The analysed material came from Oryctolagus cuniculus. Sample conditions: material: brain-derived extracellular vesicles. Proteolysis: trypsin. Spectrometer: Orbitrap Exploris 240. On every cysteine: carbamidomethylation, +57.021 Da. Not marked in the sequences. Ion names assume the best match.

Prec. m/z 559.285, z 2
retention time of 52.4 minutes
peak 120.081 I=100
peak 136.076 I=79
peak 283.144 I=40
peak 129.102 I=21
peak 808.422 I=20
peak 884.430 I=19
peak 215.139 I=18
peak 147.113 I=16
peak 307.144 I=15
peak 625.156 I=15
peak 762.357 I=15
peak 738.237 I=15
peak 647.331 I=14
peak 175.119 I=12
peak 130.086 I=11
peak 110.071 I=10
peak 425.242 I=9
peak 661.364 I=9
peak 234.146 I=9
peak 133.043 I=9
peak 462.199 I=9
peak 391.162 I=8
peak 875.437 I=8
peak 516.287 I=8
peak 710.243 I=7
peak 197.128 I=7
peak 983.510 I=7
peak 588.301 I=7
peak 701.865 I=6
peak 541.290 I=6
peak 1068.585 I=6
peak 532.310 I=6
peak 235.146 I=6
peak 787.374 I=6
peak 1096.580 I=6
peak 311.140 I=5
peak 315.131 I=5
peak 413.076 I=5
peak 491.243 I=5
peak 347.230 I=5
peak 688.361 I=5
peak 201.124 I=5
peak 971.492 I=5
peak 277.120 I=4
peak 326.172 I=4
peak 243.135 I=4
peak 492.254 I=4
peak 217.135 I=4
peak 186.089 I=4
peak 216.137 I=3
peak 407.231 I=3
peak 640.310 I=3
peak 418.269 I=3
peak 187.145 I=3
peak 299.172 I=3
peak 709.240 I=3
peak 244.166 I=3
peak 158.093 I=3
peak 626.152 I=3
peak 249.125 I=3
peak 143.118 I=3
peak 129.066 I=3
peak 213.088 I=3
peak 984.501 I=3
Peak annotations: 175.119: y1 | 516.287: y5 | 647.331: y6 | 762.357: y7 | 875.437: y8 | 243.135: b2 | 158.093: y1-NH3 | 971.492: y9-NH3 | 215.139: a2
Proposed peptides:
1) ELLDMGNIGR | 0.90
Formula: C46H80N14O16S | Observed mass: 1116.555 Da | Order not fixed by the main ion series: E1-L2, G6-G9